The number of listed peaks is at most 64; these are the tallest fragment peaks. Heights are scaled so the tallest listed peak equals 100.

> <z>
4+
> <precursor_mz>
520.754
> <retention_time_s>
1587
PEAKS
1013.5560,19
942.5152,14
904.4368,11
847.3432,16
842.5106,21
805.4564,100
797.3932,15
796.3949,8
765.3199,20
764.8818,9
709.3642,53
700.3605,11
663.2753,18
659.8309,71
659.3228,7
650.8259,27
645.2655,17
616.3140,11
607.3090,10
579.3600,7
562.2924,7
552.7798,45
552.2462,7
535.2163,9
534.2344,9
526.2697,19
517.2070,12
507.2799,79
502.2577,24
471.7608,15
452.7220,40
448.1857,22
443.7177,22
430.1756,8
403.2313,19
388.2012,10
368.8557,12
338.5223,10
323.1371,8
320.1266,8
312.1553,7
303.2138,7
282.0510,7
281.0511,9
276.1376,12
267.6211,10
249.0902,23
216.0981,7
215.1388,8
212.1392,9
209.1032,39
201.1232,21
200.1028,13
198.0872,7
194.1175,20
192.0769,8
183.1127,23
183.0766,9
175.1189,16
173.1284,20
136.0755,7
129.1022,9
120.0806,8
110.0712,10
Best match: M[Oxidation]TAQSQVSW[Dioxidation]AHPEYIKR (90%)
Modified residues: oxidation on M1 and dioxidation on W9
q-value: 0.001
Protein match: Zinc finger protein sdc-3 (sdc-3, P34706)
Organism: Caenorhabditis elegans
Measured neutral mass: 2078.987 Da
Fragment annotation: [(805.4564, "y6"), (507.2799, "y8 2+"), (659.8309, "y10 2+"), (709.3642, "y11 2+"), (209.1032, "int. AH"), (650.8259, "y10-H2O 2+"), (249.0902, "b2"), (448.1857, "b4"), (403.2313, "y6 2+"), (1013.5560, "y8"), (663.2753, "b6"), (645.2655, "b6-H2O"), (175.1189, "y1"), (471.7608, "y7 2+"), (942.5152, "y7"), (200.1028, "int. AQ"), (517.2070, "b5-H2O"), (616.3140, "y9 2+"), (700.3605, "y11-H2O 2+"), (338.5223, "y8 3+"), (110.0712, "imm. H"), (607.3090, "y9-H2O 2+"), (535.2163, "b5"), (764.8818, "y12-NH3 2+"), (320.1266, "b3"), (430.1756, "b4-H2O"), (198.0872, "int. QS-H2O"), (579.3600, "y4"), (136.0755, "imm. Y"), (303.2138, "y2"), (216.0981, "int. QS")]

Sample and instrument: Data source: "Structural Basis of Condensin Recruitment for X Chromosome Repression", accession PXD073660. Sample: Caenorhabditis elegans. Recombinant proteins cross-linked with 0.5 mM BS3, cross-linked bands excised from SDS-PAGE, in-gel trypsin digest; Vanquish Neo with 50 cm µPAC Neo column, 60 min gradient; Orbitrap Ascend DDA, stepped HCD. Experimental condition: treatment: BS3 cross-linking; dose: 0.5 mM BS3; extract: in-gel trypsin digest of cross-linked bands. The enzyme used for digestion was trypsin. Data were collected on Orbitrap Ascend.